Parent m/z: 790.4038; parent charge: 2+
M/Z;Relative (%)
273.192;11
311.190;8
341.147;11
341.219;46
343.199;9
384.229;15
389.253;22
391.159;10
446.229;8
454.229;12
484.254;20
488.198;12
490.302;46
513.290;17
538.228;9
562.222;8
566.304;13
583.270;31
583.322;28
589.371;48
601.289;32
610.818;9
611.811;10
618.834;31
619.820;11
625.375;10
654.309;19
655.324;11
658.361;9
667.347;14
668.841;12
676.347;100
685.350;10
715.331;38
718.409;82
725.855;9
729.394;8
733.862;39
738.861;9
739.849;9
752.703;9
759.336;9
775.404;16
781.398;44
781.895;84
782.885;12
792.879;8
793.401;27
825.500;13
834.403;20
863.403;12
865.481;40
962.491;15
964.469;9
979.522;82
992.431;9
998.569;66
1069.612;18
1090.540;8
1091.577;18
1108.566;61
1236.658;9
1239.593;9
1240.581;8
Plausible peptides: {"LDDKENFEVTTLR": "low, 50%", "IDDKENFEVTTLR": "low, 50%"}
Neutral mass: 1578.793 Da
Peaks accounted for (best match):
| m/z | ion |
|---|---|
| 389.253 | y3 |
| 490.302 | y4 |
| 589.371 | y5 |
| 718.409 | y6 |
| 865.481 | y7 |
| 979.522 | y8 |
| 1108.566 | y9 |
| 1236.658 | y10 |
| 618.834 | y10^2 |
| 676.347 | y11^2 |
| 733.862 | y12^2 |
| 601.289 | b5 |
| 715.331 | b6 |
| 962.491 | y8-NH3 |
| 1090.540 | y9-H2O |
| 667.347 | y11-H2O^2 |
| 454.229 | b4-H2O |
| 583.270 | b5-H2O |
| 781.398 | p-H2O^2 |
| 781.895 | p-NH3^2 |
| 391.159 | int. ENF |
| 488.198 | int. DDKE |
Likely co-fragmented peptide: VVGQQAPIFTQAPPK, 2+, precursor 790.94. Ions: y3 341.219, b6 583.322, y9 998.569, y10 1069.612

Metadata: The sample comes from Adineta vaga. Recorded for this sample: material: whole animal soluble protein extract. The proteins underwent trypsin digestion. The instrument was timsTOF Pro.